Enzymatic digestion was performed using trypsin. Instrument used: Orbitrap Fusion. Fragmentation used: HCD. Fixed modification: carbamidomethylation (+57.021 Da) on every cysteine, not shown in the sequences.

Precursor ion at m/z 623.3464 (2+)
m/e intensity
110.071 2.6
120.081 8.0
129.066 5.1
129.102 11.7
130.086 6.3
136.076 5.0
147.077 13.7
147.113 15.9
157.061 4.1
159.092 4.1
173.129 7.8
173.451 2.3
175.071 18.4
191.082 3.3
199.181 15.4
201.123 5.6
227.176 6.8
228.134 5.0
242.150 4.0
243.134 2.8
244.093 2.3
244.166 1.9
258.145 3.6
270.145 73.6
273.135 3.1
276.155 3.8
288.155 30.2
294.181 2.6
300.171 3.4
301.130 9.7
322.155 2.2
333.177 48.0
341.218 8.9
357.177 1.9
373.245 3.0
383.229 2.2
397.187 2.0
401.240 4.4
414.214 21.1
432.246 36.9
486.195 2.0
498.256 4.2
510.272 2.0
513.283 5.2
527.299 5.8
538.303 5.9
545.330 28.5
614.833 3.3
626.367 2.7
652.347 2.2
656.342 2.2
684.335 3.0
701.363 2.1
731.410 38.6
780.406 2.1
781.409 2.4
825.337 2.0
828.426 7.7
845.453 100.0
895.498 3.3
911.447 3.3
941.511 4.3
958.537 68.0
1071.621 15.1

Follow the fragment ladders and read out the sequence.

Precursor at m/z 623.3464 and 2+, hence neutral mass 1244.678 Da.

y ladder, read from the C-terminal end, beginning with water plus a proton (19.018):
y1 147.113: +128.095 = K
y2 276.155: +129.042 = E
y3 333.177: +57.022 = G
y4 432.246: +99.069 = V
y5 545.330: +113.084 = L/I
y6 731.410: +186.080 = W
y7 845.453: +114.043 = N
y8 958.537: +113.084 = L/I
y9 1071.621: +113.084 = L/I
Mass difference, last y ion to MH+: 174.06 = perhaps S + S

Take a proton (1.007) as the start and read the b series from the N-terminus:
b2 175.071: +174.064 = perhaps S + S
b3 288.155: +113.084 = L/I
b4 401.240: +113.085 = L/I
b6 701.363: +300.123 = a mass that would fit H + Y, or N + W

Together the steps give [174.064 Da]LLNWLVGEK, with each open stretch written as its mass. L is written for L/I.

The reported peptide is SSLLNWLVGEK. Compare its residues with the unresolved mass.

SS accounts for the 174.064 gap (calc. 174.064).
Total: 1244.676 Da calculated, 1244.678 Da from the precursor.

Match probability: 99%
Matched peaks: 147.113 is y1, 276.155 is y2, 333.177 is y3, 432.246 is y4, 545.330 is y5, 731.410 is y6, 845.453 is y7, 958.537 is y8, 1071.621 is y9, 175.071 is b2, 288.155 is b3, 401.240 is b4, 701.363 is b6, 129.102 is y1-H2O, 130.086 is y1-NH3, 258.145 is y2-H2O, 828.426 is y7-NH3, 941.511 is y8-NH3, 157.061 is b2-H2O, 270.145 is b3-H2O, 383.229 is b4-H2O, 498.256 is b5-NH3, 684.335 is b6-NH3, 895.498 is b8-H2O, 147.077 is a2, 373.245 is a4, 614.833 is prec-NH3++, 173.129 is internal-SL-CO, 199.181 is internal-LL-CO, 201.123 is internal-SL, 227.176 is internal-LL, 228.134 is internal-LN, 273.135 is internal-NW-CO, 300.171 is internal-WL, 301.130 is internal-NW, 341.218 is internal-LLN, 414.214 is internal-LNW, 513.283 is internal-NWLV, 527.299 is internal-LLNW, 159.092 is immonium W
Likely interfering peptide: QNDQLNELMQNPFFK (3+), giving 294.181 is y2, 486.195 is b4, 538.303 is y4, 652.347 is y5, 780.406 is y6, 911.447 is y7